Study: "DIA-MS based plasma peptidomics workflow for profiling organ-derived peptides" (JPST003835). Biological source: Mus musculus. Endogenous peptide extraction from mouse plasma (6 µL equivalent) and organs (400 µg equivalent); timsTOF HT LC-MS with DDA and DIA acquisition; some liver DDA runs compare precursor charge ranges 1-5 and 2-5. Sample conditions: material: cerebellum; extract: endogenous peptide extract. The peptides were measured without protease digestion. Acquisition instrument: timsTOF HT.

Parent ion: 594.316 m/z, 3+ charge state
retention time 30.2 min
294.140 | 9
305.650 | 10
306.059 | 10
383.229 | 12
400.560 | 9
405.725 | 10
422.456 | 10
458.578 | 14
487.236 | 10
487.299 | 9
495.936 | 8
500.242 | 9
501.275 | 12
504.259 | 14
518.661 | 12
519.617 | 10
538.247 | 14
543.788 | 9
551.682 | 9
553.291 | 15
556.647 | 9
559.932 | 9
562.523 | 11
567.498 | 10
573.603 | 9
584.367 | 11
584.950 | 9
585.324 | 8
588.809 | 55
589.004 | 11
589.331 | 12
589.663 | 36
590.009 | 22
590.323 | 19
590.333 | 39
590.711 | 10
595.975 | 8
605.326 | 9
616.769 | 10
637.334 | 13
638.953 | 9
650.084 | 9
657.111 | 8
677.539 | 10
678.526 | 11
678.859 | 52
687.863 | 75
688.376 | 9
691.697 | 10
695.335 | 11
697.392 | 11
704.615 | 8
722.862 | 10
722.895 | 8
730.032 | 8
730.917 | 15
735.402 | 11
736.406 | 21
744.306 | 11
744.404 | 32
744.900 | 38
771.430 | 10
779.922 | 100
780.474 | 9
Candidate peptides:
  ALRQDLGVHDAPTIAFG, probability 0.90
Theoretical neutral mass: 1779.9268 Da
Share of listed intensity explained: 46%
Taxon: Mus musculus
Fragment ions: 294.140 y3, 383.229 int(APTI), 553.291 b10^2, 588.809 b11^2, 590.323 y12-H2O^2, 605.326 y6, 637.334 b12^2, 678.859 b13-H2O^2, 687.863 b13^2, 697.392 b6, 735.402 b14-H2O^2, 736.406 b7-H2O, 744.404 b14^2, 744.900 b14^2 M+1, 779.922 b15^2